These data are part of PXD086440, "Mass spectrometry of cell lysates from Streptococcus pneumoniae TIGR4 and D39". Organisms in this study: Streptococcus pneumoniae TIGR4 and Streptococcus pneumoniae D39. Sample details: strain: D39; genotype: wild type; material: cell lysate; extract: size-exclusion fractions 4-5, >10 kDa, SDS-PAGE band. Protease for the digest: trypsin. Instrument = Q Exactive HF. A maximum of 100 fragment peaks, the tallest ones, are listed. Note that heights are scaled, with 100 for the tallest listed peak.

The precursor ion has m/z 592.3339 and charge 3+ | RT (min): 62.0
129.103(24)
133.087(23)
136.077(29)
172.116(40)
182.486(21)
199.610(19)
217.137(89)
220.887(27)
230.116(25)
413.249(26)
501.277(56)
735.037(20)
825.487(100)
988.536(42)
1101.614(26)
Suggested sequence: MLTTQVIYPVKPASAR (60%)
Measured neutral mass: 1773.980 Da
Ion assignments: y5+ at 501.277 | y8+ at 825.487 | y8++ at 413.249 | a2+ at 217.137 | imm. Y at 136.077